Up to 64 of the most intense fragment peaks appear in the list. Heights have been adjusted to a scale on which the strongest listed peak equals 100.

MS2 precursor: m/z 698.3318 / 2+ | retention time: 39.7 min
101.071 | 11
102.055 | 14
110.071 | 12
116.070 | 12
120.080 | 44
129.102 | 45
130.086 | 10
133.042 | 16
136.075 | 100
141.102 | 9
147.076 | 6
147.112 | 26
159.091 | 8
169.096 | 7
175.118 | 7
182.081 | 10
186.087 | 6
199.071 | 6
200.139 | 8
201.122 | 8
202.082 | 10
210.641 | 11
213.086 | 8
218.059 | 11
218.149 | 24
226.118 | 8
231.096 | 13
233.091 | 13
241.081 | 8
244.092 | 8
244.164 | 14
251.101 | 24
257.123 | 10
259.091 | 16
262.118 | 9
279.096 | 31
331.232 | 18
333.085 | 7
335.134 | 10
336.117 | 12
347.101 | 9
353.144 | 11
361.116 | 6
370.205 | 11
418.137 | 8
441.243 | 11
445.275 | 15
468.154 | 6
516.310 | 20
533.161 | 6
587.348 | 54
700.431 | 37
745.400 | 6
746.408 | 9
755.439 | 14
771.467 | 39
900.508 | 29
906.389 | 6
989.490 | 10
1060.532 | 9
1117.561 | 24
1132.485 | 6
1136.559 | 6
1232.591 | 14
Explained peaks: imm. E (102.055), y1-H2O (129.102), y1-NH3 (130.086), imm. C(cam) (133.042), imm. Y (136.075), y1 (147.112), internal AN (186.087), y2-H2O (200.139), y2-NH3 (201.122), internal GC[Carbamidomethyl] (218.059), y2 (218.149), a2 (251.101), internal AAN (257.123), b2 (279.096), y3 (331.232), internal DGC[Carbamidomethyl] (333.085), b3 (336.117), internal GC[Carbamidomethyl]E (347.101), internal C[Carbamidomethyl]EA (361.116), internal IAAN (370.205), internal GC[Carbamidomethyl]EA (418.137), y4 (445.275), y5 (516.310), y6 (587.348), y7 (700.431), y8 (771.467), y9 (900.508), y10 (1060.532), y11 (1117.561), y12 (1232.591)
Peptide: YDGC[Carbamidomethyl]EAIAANLAK (prob. 99%)
Intensity explained: 65%
Cleavages seen: 12 of 12
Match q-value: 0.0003
From protein: Uncharacterized protein LOC116308270 isoform X1 (LOC116308270, A0A6P8J9V3)
Stretches of unproven order: none

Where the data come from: The sample was sourced from Actinia fragacea. Sample conditions: extract: SDT buffer protein extract, trypsin digest. Digestion of the proteins employed trypsin. Acquisition was done on Q Exactive HF.